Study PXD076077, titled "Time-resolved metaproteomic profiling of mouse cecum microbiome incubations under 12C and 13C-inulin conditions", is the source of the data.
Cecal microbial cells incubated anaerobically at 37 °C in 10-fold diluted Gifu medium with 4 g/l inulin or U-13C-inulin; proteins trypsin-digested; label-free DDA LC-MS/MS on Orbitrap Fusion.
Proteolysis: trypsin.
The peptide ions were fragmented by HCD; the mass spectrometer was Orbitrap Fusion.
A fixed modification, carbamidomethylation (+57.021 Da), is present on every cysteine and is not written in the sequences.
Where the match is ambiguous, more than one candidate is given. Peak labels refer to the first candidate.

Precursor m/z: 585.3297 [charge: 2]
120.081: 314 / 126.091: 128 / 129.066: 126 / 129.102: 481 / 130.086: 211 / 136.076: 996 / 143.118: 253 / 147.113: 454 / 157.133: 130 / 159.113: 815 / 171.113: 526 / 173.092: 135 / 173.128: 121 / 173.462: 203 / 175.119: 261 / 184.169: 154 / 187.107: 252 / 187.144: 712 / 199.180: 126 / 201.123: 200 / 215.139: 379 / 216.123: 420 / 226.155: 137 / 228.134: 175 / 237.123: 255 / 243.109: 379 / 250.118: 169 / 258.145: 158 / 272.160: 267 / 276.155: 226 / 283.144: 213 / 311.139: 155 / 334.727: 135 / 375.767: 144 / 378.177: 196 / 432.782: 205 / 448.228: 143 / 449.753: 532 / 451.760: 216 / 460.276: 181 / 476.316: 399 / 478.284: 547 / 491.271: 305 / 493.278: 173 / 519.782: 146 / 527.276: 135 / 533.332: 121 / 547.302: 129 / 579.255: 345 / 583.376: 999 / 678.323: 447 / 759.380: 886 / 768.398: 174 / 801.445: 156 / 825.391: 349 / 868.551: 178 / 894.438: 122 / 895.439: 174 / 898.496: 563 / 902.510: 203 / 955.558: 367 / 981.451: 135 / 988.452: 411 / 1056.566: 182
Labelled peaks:
- 147.113: y1 +K
- 276.155: y2 +E
- 460.276: y4 +AI
- 801.445: y7 +NNI
- 898.496: y8 +P
- 449.753: y8^2
- 1056.566: y10 +GT
- 171.113: b2 +IG
- 272.160: b3 +T
- 129.102: y1-H2O
- 130.086: y1-NH3
- 258.145: y2-H2O
- 491.271: y9-H2O^2
- 519.782: y10-H2O^2
- 143.118: a2
Candidate sequences:
#1 IGTPNNIAIEK [99%]
Modifications: none
Molecular formula: C51H88N14O17
Monoisotopic mass: 1168.6452 Da
Mass error: -0.3 ppm
Intensity explained: 25%
Backbone bonds with an ion: 7 of 10
Order not fixed by the main ion series: N5-I7, A8-I9